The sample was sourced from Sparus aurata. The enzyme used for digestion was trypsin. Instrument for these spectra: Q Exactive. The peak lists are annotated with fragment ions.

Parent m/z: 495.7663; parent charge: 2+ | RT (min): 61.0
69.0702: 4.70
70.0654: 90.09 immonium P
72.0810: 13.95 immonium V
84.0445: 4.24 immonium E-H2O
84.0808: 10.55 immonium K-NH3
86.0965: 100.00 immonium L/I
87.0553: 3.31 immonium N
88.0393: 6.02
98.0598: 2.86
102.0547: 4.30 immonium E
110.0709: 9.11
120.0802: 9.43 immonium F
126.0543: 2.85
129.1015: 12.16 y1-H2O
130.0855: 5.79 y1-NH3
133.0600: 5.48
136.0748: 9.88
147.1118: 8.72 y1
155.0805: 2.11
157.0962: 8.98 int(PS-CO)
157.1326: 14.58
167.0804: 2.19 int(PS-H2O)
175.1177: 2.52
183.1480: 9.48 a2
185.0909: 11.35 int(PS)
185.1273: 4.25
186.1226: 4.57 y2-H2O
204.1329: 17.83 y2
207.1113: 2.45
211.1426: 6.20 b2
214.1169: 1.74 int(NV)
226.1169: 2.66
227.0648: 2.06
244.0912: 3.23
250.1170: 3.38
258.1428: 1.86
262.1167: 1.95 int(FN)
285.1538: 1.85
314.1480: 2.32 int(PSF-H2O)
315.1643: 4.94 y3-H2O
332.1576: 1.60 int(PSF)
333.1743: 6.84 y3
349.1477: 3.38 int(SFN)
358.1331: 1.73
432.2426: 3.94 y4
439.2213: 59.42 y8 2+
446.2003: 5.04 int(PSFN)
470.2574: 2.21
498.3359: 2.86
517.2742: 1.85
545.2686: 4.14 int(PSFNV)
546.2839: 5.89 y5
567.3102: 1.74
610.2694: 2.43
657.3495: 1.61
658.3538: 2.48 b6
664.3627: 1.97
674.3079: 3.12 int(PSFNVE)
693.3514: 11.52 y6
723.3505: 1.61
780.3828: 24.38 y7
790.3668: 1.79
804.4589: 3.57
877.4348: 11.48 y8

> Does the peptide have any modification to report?
None.

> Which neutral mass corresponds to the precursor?
The neutral mass is 989.518 Da, from (m/z − 1.00728) × 2.

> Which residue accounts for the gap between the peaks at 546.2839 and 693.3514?
The difference is 147.0675, which corresponds to phenylalanine (F), residue mass 147.0684.

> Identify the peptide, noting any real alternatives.
IPSFNVEGK (almost certain, 99%)

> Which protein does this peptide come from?
B30.2/SPRY domain-containing protein (LOC115570626, A0A671XZY6), residues 180 to 188 (other genes whose proteins hold it: 1).